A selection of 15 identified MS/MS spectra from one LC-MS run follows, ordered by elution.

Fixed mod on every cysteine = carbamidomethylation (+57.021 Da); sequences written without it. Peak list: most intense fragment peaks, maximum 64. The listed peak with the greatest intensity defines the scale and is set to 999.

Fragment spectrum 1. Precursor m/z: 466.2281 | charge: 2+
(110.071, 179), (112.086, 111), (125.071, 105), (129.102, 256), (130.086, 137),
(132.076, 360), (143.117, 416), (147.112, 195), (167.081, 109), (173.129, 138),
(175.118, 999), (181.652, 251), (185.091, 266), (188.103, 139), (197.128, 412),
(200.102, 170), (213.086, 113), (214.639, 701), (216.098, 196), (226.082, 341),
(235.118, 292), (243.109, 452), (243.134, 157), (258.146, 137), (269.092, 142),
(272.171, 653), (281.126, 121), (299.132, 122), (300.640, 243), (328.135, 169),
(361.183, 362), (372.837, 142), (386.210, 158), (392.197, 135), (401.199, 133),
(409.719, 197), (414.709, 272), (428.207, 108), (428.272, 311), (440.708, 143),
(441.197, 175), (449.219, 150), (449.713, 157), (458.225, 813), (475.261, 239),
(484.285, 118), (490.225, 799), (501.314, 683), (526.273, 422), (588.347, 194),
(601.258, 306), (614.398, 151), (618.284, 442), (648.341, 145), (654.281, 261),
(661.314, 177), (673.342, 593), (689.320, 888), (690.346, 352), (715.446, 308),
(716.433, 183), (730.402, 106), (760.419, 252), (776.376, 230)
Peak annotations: 175.118 -> y1 | 361.183 -> y3 | 490.225 -> y4 | 618.284 -> y5 | 689.320 -> y6 | 243.134 -> b2 | 601.258 -> y5-17 | 300.640 -> y5-18^2+ | 112.086 -> imm. R-17
Possible sequences: {"ELAQEADR": "99%"}
Matched intensity: 24%
Species: Mycobacterium tuberculosis

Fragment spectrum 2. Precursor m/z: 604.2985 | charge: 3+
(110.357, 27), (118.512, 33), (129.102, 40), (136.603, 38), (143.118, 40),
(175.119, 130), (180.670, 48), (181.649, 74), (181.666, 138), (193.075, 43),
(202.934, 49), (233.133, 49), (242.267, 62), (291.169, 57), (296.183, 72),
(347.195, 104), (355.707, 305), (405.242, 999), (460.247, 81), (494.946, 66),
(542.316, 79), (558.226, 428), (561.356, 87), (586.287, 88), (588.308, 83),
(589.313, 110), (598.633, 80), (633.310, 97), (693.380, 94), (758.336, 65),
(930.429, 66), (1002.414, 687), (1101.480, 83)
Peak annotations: 175.119 -> y1 | 542.316 -> y4 | 355.707 -> y6^2+ | 405.242 -> y7^2+ | 633.310 -> y11^2+ | 1002.414 -> b10 | 1101.480 -> b11 | 693.380 -> y6-17 | 347.195 -> y6-17^2+
Possible sequences: {"SSGSARPDEDVPAPNRR": "90%"}
Matched intensity: 57%
Species: Mycobacterium tuberculosis

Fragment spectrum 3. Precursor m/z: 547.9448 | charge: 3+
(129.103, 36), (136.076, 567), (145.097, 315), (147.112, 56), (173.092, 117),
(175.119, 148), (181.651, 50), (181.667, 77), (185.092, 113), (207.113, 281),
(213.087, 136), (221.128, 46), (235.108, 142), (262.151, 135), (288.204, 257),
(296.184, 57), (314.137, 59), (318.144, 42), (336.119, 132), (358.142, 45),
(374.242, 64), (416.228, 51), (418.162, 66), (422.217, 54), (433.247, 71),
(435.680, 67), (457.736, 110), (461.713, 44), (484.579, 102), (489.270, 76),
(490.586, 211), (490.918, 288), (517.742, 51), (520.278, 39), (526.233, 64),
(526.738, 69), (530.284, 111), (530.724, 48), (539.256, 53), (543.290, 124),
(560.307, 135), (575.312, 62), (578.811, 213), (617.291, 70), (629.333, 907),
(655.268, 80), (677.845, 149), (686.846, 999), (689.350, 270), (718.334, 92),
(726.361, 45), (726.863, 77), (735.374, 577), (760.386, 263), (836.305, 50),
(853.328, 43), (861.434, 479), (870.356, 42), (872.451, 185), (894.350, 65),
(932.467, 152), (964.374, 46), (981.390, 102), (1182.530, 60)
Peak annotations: 175.119 -> y1 | 288.204 -> y2 | 575.312 -> y5 | 872.451 -> y8 | 543.290 -> y10^2+ | 578.811 -> y11^2+ | 629.333 -> y12^2+ | 686.846 -> y13^2+ | 735.374 -> y14^2+ | 490.586 -> y14^3+ | 173.092 -> b2 | 677.845 -> y13-18^2+ | 726.361 -> y14-18^2+ | 726.863 -> y14-17^2+ | 145.097 -> a2 | 185.092 -> int PD-28 | 213.087 -> int PD | 314.137 -> int PDT | 490.918 -> y14^3+ iso1
Possible sequences: {"TAPDTAGRPAEGTEIR": "99%"}
Matched intensity: 51%
Species: Mycobacterium tuberculosis

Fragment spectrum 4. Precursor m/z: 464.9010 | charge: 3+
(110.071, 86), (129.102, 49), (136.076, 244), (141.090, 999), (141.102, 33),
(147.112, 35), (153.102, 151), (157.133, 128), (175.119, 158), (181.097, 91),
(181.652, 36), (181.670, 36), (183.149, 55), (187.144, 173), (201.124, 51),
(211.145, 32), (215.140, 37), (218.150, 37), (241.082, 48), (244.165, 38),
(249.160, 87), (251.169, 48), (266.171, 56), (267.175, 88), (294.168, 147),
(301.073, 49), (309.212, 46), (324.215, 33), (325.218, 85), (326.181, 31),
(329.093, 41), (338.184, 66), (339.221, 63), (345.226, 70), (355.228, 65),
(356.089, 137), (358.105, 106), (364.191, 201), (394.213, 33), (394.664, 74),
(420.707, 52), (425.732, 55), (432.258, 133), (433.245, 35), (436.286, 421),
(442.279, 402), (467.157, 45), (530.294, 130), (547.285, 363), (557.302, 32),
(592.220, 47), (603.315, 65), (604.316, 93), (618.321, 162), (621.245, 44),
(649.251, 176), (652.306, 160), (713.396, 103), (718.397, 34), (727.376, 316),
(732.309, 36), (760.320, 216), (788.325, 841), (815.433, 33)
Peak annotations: 175.119 -> y1 | 345.226 -> y3 | 442.279 -> y4 | 557.302 -> y5 | 713.396 -> y7 | 425.732 -> y8^2+ | 241.082 -> b2-18 | 110.071 -> imm. H
Possible sequences: {"EEVANHGVDPAVR": "90%"}
Matched intensity: 12%
Species: Mycobacterium tuberculosis

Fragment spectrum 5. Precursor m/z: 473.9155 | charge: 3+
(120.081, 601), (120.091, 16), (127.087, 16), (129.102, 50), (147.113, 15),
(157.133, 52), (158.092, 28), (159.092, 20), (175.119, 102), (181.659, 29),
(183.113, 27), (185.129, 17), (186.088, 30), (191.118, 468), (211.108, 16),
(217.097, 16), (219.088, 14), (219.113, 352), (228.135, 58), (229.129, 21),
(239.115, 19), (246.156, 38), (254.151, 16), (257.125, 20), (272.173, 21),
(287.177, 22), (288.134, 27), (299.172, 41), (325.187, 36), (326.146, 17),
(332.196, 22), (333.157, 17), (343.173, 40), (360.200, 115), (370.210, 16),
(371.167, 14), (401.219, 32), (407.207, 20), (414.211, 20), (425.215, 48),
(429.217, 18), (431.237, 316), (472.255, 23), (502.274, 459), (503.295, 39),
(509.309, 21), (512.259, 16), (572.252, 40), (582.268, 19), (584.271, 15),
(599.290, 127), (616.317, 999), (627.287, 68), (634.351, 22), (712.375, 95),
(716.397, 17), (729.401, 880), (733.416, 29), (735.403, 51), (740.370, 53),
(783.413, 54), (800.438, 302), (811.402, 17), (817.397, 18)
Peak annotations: 147.113 -> y1 | 509.309 -> y4 | 735.403 -> y6 | 239.115 -> b2 | 326.146 -> b3 | 425.215 -> b4 | 572.252 -> b5 | 343.173 -> b6^2+ | 129.102 -> y1-18 | 246.156 -> y4-18^2+ | 407.207 -> b4-18 | 120.081 -> imm. F
Possible sequences: {"THSVM[+15.9949]LPESFKK": "90%"}
Matched intensity: 15%
Species: Mycobacterium tuberculosis
Likely interfering peptide: FALNAANAR/2 at m/z 474.26, with 175.119 -> y1 | 219.113 -> b2 | 332.196 -> b3 | 360.200 -> y3 | 431.237 -> y4 | 502.274 -> y5 | 616.317 -> y6 | 729.401 -> y7 | 800.438 -> y8

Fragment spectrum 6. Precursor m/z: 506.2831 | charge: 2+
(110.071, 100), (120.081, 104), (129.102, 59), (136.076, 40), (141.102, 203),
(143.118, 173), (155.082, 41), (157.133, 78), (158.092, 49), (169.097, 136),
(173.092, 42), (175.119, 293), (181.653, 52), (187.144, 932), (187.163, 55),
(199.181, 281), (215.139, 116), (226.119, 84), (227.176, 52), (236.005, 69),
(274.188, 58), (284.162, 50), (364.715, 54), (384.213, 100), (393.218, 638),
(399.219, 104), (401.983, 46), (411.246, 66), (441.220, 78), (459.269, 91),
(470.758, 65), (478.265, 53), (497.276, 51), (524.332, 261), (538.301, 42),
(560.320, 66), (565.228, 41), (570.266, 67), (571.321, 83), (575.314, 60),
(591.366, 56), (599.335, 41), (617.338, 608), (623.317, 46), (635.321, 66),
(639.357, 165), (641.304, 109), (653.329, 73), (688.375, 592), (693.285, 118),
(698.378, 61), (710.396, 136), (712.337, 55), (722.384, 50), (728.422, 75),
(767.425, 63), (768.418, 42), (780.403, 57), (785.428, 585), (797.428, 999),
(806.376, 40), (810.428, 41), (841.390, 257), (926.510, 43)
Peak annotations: 175.119 -> y1 | 274.188 -> y2 | 411.246 -> y3 | 524.332 -> y4 | 639.357 -> y5 | 710.396 -> y6 | 797.428 -> y7 | 399.219 -> y7^2+ | 215.139 -> b2 | 158.092 -> y1-17 | 780.403 -> y7-17 | 284.162 -> b3-18 | 187.144 -> a2 | 497.276 -> prec-18^2+ | 110.071 -> imm. H
Possible sequences: {"TLSADLHVR": "99%"}
Matched intensity: 37%
Species: Mycobacterium tuberculosis
Likely interfering peptide: LIPAGTGINR/2 at m/z 506.30, with 227.176 -> b2 | 459.269 -> y4 | 560.320 -> y5 | 617.338 -> y6 | 688.375 -> y7 | 785.428 -> y8

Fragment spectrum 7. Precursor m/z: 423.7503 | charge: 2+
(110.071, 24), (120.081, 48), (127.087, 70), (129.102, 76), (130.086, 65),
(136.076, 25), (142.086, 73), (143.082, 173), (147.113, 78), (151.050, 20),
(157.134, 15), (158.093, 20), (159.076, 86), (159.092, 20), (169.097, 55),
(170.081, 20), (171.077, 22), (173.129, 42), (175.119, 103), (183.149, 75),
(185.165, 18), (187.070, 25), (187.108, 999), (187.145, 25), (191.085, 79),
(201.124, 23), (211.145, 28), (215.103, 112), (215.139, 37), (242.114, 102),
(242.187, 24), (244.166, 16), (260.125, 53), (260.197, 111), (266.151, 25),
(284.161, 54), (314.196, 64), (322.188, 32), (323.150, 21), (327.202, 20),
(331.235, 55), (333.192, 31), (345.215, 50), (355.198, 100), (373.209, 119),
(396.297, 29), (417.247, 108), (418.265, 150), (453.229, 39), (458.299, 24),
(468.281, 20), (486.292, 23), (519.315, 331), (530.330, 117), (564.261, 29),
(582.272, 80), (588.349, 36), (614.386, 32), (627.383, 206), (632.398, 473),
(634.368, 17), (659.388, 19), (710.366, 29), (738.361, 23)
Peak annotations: 147.113 -> y1 | 260.197 -> y2 | 331.235 -> y3 | 418.265 -> y4 | 519.315 -> y5 | 632.398 -> y6 | 215.103 -> b2 | 129.102 -> y1-18 | 130.086 -> y1-17 | 242.187 -> y2-18 | 201.124 -> y4-17^2+ | 614.386 -> y6-18 | 187.108 -> a2 | 159.076 -> int SA | 187.145 -> int IT-28 | 215.139 -> int IT | 242.114 -> int TSA-18 | 260.125 -> int TSA | 373.209 -> int ITSA
Possible sequences: {"DVITSALK": "99%"}
Matched intensity: 58%
Species: Mycobacterium tuberculosis

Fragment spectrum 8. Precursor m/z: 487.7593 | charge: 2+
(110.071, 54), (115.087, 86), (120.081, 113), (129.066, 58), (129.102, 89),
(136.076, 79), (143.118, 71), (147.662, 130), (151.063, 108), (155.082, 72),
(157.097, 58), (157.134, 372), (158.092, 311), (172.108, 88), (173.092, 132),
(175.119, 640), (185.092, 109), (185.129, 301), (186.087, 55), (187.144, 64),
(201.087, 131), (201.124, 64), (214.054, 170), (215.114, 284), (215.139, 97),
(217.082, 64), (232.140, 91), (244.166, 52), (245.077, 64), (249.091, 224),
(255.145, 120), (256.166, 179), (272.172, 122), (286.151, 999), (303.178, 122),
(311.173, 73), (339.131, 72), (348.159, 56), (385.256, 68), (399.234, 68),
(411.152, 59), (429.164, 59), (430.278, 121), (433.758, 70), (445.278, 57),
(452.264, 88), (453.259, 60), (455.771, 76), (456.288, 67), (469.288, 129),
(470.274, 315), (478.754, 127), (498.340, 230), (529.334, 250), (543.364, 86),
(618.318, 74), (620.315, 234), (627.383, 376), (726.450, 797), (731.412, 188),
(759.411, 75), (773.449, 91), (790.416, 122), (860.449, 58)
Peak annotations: 175.119 -> y1 | 430.278 -> y4 | 543.364 -> y5 | 731.412 -> y7 | 158.092 -> y1-17 | 478.754 -> prec-18^2+
Possible sequences: {"QDGMLALAR": "90%"}
Matched intensity: 15%
Species: Mycobacterium tuberculosis
Likely interfering peptide: TM[+15.9949]VELLPR/2 at m/z 487.77, with 249.091 -> b2 | 272.172 -> y2 | 348.159 -> b3 | 385.256 -> y3 | 498.340 -> y4 | 627.383 -> y5 | 726.450 -> y6

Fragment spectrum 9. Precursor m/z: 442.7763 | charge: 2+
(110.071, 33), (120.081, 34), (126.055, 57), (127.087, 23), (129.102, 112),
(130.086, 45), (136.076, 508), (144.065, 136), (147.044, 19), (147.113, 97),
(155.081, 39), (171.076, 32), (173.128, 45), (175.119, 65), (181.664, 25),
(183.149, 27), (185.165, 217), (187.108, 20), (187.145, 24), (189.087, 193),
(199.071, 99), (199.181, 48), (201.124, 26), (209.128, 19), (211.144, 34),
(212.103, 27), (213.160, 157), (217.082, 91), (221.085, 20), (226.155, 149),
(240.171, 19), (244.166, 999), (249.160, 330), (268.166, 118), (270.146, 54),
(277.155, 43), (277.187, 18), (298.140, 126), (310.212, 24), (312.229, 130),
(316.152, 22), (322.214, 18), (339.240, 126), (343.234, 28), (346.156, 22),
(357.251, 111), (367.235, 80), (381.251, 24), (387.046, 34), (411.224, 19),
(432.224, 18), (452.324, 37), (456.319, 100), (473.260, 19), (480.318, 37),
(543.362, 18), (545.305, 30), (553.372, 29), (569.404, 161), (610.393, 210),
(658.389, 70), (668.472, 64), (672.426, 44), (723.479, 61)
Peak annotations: 147.113 -> y1 | 244.166 -> y2 | 357.251 -> y3 | 456.319 -> y4 | 569.404 -> y5 | 668.472 -> y6 | 217.082 -> b2 | 316.152 -> b3 | 129.102 -> y1-18 | 130.086 -> y1-17 | 226.155 -> y2-18 | 339.240 -> y3-18 | 199.071 -> b2-18 | 298.140 -> b3-18 | 411.224 -> b4-18 | 189.087 -> a2 | 310.212 -> int VLP | 312.229 -> int VIV
Possible sequences: {"DTVIVLPK": "99%"}
Matched intensity: 47%
Species: Mycobacterium tuberculosis
Likely interfering peptide: YLGPLVPK/2 at m/z 443.77, with 277.155 -> b2 | 343.234 -> y3 | 553.372 -> y5 | 610.393 -> y6 | 723.479 -> y7

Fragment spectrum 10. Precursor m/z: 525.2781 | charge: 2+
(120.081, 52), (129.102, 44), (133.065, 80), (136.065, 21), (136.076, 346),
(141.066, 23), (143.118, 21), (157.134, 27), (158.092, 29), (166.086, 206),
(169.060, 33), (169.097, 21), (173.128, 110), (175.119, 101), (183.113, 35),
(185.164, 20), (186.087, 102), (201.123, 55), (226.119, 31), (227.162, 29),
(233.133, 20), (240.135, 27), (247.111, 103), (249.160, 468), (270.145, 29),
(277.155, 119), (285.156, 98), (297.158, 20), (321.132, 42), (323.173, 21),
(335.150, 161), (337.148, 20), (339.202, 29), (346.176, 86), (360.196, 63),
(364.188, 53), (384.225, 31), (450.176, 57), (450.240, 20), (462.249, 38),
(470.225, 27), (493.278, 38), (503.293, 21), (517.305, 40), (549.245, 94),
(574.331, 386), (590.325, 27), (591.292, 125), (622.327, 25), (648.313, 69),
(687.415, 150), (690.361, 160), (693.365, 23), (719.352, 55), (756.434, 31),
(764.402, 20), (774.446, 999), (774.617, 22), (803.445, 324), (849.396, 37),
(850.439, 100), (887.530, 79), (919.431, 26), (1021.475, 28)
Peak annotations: 175.119 -> y1 | 462.249 -> y4 | 591.292 -> y5 | 690.361 -> y6 | 803.445 -> y7 | 247.111 -> b2 | 360.196 -> b3 | 158.092 -> y1-17 | 183.113 -> b2-64 | 493.278 -> prec-64^2+
Possible sequences: {"VM[+15.9949]LVEVMGR": "99%"}
Matched intensity: 18%
Species: Mycobacterium tuberculosis
Likely interfering peptide: ANVVPATAEAVVDCR/3 at m/z 524.60, with 186.087 -> b2 | 285.156 -> b3 | 335.150 -> y2 | 384.225 -> b4 | 450.176 -> y3 | 549.245 -> y4 | 648.313 -> y5 | 719.352 -> y6 | 919.431 -> y8

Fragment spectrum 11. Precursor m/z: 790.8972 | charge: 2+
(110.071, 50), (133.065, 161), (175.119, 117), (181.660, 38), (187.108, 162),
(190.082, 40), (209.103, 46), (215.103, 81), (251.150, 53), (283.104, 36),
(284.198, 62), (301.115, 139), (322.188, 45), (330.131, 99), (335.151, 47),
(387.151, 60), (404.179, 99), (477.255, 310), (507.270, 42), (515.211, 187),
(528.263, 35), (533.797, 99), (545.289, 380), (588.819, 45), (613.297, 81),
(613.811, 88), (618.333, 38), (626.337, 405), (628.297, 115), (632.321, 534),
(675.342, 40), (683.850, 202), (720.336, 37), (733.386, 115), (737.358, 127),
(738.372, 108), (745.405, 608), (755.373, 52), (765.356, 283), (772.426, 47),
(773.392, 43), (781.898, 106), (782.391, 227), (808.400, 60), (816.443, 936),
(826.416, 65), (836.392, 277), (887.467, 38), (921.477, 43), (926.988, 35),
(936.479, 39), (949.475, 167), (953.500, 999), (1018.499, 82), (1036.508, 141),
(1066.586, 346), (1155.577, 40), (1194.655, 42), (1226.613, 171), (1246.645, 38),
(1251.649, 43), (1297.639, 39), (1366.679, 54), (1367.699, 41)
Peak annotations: 175.119 -> y1 | 335.151 -> y2 | 545.289 -> y4 | 632.321 -> y5 | 745.405 -> y6 | 816.443 -> y7 | 953.500 -> y8 | 477.255 -> y8^2+ | 1066.586 -> y9 | 533.797 -> y9^2+ | 1194.655 -> y10 | 626.337 -> y11^2+ | 683.850 -> y12^2+ | 733.386 -> y13^2+ | 215.103 -> b2 | 330.131 -> b3 | 387.151 -> b4 | 515.211 -> b5 | 628.297 -> b6 | 765.356 -> b7 | 836.392 -> b8 | 949.475 -> b9 | 1036.508 -> b10 | 1246.645 -> b12 | 528.263 -> y4-17 | 936.479 -> y8-17 | 588.819 -> y10-18^2+ | 675.342 -> y12-17^2+ | 1018.499 -> b10-18 | 187.108 -> a2 | 737.358 -> a7 | 808.400 -> a8 | 921.477 -> a9 | 781.898 -> prec-18^2+ | 782.391 -> prec-17^2+ | 209.103 -> int HA | 251.150 -> int LH | 301.115 -> int DGQ | 322.188 -> int LHA | 110.071 -> imm. H
Possible sequences: {"DVDGQLHALSPICR": "99%"}
Matched intensity: 84%
Species: Mycobacterium tuberculosis

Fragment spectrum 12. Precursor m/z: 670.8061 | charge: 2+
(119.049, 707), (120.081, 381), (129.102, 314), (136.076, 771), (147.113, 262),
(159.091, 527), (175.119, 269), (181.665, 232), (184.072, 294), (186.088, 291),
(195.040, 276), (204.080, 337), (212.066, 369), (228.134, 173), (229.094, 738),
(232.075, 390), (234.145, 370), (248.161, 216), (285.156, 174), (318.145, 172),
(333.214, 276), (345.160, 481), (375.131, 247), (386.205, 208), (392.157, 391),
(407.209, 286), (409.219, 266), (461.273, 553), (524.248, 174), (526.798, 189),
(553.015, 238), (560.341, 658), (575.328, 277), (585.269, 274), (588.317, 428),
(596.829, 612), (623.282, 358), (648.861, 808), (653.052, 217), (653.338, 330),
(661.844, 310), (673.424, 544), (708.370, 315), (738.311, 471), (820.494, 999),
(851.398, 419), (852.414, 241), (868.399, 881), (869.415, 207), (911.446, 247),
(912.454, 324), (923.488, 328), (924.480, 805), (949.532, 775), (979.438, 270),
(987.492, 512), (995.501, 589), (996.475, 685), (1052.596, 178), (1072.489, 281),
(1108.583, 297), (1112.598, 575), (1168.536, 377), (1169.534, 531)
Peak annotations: 175.119 -> y1 | 409.219 -> y3 | 524.248 -> y4 | 708.370 -> y6 | 868.399 -> y7 | 345.160 -> b3 | 979.438 -> y8-17 | 136.076 -> imm. Y | 159.091 -> imm. W
Possible sequences: {"SAWQCALDYAR": "99%"}
Matched intensity: 15%
Species: Mycobacterium tuberculosis
Likely interfering peptide: NNYEFLVQVSK/2 at m/z 670.85, with 147.113 -> y1 | 229.094 -> b2 | 234.145 -> y2 | 333.214 -> y3 | 392.157 -> b3 | 461.273 -> y4 | 560.341 -> y5 | 673.424 -> y6 | 820.494 -> y7 | 949.532 -> y8 | 1112.598 -> y9

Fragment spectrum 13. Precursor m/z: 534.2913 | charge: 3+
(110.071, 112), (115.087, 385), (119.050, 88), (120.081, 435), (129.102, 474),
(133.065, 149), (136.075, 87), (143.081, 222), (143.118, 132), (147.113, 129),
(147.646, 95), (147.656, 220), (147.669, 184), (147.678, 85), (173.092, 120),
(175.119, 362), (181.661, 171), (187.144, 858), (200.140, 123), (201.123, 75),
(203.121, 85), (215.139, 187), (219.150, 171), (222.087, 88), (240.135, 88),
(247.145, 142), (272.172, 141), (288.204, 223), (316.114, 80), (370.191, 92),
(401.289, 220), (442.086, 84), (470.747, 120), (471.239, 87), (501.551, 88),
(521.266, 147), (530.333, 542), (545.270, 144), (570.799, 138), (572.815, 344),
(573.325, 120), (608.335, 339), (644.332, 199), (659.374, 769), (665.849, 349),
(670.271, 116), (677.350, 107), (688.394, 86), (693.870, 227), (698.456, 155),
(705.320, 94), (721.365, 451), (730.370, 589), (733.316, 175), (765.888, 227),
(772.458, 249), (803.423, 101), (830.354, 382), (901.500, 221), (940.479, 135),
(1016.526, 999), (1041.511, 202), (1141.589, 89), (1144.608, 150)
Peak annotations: 147.113 -> y1 | 688.394 -> y6 | 803.423 -> y7 | 940.479 -> y8 | 470.747 -> y8^2+ | 1041.511 -> y9 | 521.266 -> y9^2+ | 570.799 -> y10^2+ | 644.332 -> y11^2+ | 693.870 -> y12^2+ | 215.139 -> b2 | 1141.589 -> b10 | 129.102 -> y1-18 | 187.144 -> a2 | 316.114 -> int DEA | 110.071 -> imm. H | 120.081 -> imm. F
Possible sequences: {"TIVFVTHDIDEALK": "99%"}
Matched intensity: 26%
Species: Mycobacterium tuberculosis
Likely interfering peptide: AAEDAKDEIEELLR/3 at m/z 534.61, with 143.081 -> b2 | 175.119 -> y1 | 288.204 -> y2 | 401.289 -> y3 | 530.333 -> y4 | 659.374 -> y5 | 772.458 -> y6 | 830.354 -> b8 | 901.500 -> y7 | 1016.526 -> y8

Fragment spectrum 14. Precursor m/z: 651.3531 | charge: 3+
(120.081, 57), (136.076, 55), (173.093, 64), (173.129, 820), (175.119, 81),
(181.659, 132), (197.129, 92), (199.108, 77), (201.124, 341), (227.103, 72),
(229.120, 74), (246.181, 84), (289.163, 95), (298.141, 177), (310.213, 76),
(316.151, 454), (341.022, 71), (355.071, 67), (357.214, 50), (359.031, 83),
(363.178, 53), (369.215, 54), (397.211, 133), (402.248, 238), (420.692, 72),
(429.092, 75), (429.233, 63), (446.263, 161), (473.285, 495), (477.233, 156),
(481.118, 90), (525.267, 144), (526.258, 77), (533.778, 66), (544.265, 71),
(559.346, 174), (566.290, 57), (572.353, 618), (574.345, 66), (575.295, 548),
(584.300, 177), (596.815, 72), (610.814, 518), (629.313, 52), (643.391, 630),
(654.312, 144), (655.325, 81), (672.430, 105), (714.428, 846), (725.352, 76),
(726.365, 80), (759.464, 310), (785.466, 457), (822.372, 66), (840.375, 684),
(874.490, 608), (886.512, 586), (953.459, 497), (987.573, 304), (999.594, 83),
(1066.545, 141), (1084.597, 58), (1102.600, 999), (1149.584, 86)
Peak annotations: 175.119 -> y1 | 289.163 -> y2 | 402.248 -> y3 | 473.285 -> y4 | 572.353 -> y5 | 643.391 -> y6 | 714.428 -> y7 | 785.466 -> y8 | 886.512 -> y9 | 999.594 -> y10 | 227.103 -> b2 | 298.141 -> b3 | 397.211 -> b4 | 525.267 -> b5 | 654.312 -> b6 | 725.352 -> b7 | 840.375 -> b8 | 953.459 -> b9 | 1066.545 -> b10 | 822.372 -> b8-18 | 1149.584 -> b11-18 | 199.108 -> a2 | 369.215 -> a4 | 173.093 -> int TA | 229.120 -> int DL | 357.214 -> int LTAA
Possible sequences: {"PEAVQEADLLTAAAVALNR": "99%"}
Matched intensity: 47%
Species: Mycobacterium tuberculosis
Likely interfering peptide: SLDLDSIIAEVK/2 at m/z 651.86, with 201.124 -> b2 | 246.181 -> y2 | 316.151 -> b3 | 429.233 -> b4 | 446.263 -> y4 | 544.265 -> b5 | 559.346 -> y5 | 672.430 -> y6 | 759.464 -> y7 | 874.490 -> y8 | 987.573 -> y9 | 1102.600 -> y10

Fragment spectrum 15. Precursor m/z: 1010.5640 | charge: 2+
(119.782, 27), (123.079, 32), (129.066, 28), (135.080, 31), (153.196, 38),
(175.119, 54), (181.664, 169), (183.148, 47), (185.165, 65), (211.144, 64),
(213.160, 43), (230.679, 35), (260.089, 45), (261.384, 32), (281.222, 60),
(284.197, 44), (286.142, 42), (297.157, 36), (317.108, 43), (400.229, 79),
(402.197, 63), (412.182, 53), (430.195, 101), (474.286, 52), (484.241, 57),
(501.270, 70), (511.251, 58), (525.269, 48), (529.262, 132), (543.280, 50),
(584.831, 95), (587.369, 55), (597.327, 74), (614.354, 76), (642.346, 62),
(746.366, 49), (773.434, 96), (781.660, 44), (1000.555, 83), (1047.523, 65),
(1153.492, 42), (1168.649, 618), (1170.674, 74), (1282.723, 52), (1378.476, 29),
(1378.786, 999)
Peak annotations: 175.119 -> y1 | 474.286 -> y3 | 587.369 -> y4 | 773.434 -> y6 | 1000.555 -> y9 | 1168.649 -> y11 | 584.831 -> y11^2+ | 1378.786 -> y13 | 213.160 -> b2 | 529.262 -> b6 | 642.346 -> b7 | 511.251 -> b6-18 | 185.165 -> a2 | 501.270 -> a6 | 614.354 -> a7 | 129.066 -> int AG | 183.148 -> int LP-28 | 211.144 -> int LP | 260.089 -> int GSD | 286.142 -> int DGL | 297.157 -> int PAGA | 317.108 -> int GSDG
Possible sequences: {"IVGSDGLPLPAGAVGEIWLR": "90%"}
Matched intensity: 68%
Species: Mycobacterium tuberculosis

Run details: Taxon: Mycobacterium tuberculosis H37Rv. Enzyme: trypsin. MS/MS acquired on Orbitrap Eclipse.